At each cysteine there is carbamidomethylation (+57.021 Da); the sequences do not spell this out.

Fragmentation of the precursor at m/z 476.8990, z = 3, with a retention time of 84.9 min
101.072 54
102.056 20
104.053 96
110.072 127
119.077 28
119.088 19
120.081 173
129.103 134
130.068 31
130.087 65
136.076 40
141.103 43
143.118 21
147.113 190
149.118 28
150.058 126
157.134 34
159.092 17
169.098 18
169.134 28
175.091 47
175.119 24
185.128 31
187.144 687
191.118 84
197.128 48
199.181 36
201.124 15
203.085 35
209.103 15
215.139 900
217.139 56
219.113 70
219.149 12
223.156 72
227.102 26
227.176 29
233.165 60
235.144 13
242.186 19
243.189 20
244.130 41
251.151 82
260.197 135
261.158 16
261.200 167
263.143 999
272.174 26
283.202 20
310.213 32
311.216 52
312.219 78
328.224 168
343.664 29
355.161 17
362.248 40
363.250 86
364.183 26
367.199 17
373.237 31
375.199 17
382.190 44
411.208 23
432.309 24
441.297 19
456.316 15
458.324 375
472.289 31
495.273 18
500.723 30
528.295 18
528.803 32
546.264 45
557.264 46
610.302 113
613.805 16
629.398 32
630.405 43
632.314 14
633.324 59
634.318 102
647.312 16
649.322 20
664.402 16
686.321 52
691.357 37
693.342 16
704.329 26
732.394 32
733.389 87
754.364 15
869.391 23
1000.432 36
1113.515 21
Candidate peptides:
1) MAILMDHNCPVK | strong
Share of listed intensity explained: 13%
Bonds covered: 7 of 11
Source protein: Solute carrier family 18 member A2 (SLC18A2, A0A8V0ZMN0)
Marked peaks: y1 = 147.113 | y6 = 754.364 | y7 = 869.391 | y8 = 1000.432 | y8^2 = 500.723 | y9 = 1113.515 | y9^2 = 557.264 | y10^2 = 613.805 | y11^2 = 649.322 | b2 = 203.085 | y1-18 = 129.103 | y1-17 = 130.087 | a2 = 175.091 | imm M = 104.053 | imm H = 110.072
Probably co-isolated: HIMIDLGTGNNNK (3+), giving b2 = 251.151 | y2 = 261.158 | y3 = 375.199 | b3 = 382.190 | b4 = 495.273 | y5 = 546.264 | b5 = 610.302 | y6 = 647.312 | y7 = 704.329

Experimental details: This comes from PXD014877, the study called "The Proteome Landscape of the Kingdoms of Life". Automated in-StageTip (PreOmics iST) lysis, reduction and alkylation at 95 °C, trypsin/LysC digestion; eukaryotic peptides fractionated into 8 high-pH reversed-phase fractions; nanoLC on uPAC micropillar columns, label-free DDA on Q Exactive HF-X. Recorded for this sample: organism: Gallus gallus; fraction: high-pH fraction 7. Cleaved with trypsin. Note that fragmentation was by HCD.